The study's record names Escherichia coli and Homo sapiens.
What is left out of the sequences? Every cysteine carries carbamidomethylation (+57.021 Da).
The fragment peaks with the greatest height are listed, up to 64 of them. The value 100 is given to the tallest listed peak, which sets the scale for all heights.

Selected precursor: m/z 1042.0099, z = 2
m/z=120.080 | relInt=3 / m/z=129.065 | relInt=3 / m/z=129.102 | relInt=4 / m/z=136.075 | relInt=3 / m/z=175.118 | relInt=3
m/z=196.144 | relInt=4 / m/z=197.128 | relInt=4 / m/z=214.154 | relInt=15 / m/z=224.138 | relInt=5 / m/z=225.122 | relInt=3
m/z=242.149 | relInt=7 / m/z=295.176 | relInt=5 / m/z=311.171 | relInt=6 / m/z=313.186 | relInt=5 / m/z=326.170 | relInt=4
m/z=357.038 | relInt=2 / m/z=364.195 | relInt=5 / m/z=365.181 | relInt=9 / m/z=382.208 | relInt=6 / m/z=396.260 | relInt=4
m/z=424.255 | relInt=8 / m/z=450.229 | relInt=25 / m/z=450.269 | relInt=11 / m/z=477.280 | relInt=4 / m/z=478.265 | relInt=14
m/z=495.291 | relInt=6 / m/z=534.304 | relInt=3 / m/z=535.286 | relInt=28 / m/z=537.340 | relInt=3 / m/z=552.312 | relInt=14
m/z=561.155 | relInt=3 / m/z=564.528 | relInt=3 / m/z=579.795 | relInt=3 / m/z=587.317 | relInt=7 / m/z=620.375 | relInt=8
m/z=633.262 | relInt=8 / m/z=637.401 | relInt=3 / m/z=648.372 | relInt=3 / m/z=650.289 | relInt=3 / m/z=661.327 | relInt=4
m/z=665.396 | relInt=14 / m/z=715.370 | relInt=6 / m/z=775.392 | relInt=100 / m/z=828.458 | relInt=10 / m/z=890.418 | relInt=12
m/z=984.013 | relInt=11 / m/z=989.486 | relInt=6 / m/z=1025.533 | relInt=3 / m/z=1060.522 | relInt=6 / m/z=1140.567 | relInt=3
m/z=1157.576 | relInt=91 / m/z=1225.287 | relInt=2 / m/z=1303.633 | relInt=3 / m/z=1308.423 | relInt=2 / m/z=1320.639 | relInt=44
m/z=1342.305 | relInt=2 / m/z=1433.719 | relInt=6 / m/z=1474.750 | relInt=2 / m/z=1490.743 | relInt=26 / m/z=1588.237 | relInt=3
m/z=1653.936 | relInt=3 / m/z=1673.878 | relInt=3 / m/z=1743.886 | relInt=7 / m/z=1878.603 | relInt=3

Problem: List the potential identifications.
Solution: QIAS(ph)LGIYPAVDPLDSTSR
Confidence: 99%

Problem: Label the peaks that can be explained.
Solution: 775.392 y7 | 1157.576 y11 | 1320.639 y12 | 1490.743 y14 | 450.229 y4 | 214.154 a2 | 665.396 b7-H3PO4 | 552.312 b6-H3PO4 | 890.418 y8 | 828.458 b8-H3PO4 | 633.262 b6-NH3 | 242.149 b2 | 1743.886 y17-H3PO4 | 495.291 b5-H3PO4 | 989.486 y9 | 1060.522 y10 | 382.208 b4-H3PO4 | 1433.719 y13 | 313.186 b3 | 224.138 b2-H2O | 295.176 b3-H2O | 326.170 internal DPL | 650.289 b6 | 225.122 b2-NH3 | 136.075 immonium Y | 175.118 y1

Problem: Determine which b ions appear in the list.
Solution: b2, b3 and b6.